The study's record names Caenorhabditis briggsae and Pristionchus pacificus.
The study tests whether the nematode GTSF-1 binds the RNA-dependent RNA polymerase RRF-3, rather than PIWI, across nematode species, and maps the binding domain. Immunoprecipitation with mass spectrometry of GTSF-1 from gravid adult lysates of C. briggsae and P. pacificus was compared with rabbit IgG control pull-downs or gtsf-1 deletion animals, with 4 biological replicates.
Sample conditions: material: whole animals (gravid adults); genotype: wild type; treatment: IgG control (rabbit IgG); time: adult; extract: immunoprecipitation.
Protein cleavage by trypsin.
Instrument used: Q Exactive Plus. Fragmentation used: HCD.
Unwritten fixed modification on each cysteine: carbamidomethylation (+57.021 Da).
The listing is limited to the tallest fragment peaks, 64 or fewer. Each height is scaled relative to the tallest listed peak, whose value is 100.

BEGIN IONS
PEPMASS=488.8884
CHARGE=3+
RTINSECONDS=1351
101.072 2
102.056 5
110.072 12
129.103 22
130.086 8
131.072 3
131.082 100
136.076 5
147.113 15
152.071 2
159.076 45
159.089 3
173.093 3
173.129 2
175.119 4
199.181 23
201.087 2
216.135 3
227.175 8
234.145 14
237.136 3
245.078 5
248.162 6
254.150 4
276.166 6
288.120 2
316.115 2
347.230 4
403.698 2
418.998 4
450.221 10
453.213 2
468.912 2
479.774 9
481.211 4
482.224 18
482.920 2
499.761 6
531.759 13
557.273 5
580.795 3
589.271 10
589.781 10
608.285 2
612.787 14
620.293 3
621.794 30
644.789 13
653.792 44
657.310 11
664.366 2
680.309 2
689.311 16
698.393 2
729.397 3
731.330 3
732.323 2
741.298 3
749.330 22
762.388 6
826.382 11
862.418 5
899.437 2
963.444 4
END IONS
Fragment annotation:
- 147.113: y1 +K
- 234.145: y2 +S
- 347.230: y3 +L
- 826.382: y7
- 963.444: y8 +H
- 482.224: y8++
- 531.759: y9++ +V
- 589.271: y10++ +D
- 653.792: y11++ +E
- 689.311: y12++ +A
- 159.076: b2 +SA
- 288.120: b3 +E
- 129.103: y1-H2O
- 130.086: y1-NH3
- 216.135: y2-H2O
- 899.437: y8-CH4SO
- 450.221: y8-CH4SO++
- 499.761: y9-CH4SO++
- 557.273: y10-CH4SO++
- 621.794: y11-CH4SO++
- 644.789: y11-H2O++
- 657.310: y12-CH4SO++
- 680.309: y12-H2O++
- 131.082: a2
- 173.093: internal AE-CO
- 201.087: internal AE
- 237.136: internal VH
- 245.078: internal ED
- 316.115: internal AED
- 101.072: immonium Q
- 102.056: immonium E
- 110.072: immonium H
Potential peptides:
* SAEDVHGM[+15.9949]M[+15.9949]QLSK - secure, 99%
Calculated monoisotopic mass: 1463.6385 Da | Precursor error: +3.3 ppm | Intensity explained: 72% | Bonds covered: 9 of 12 | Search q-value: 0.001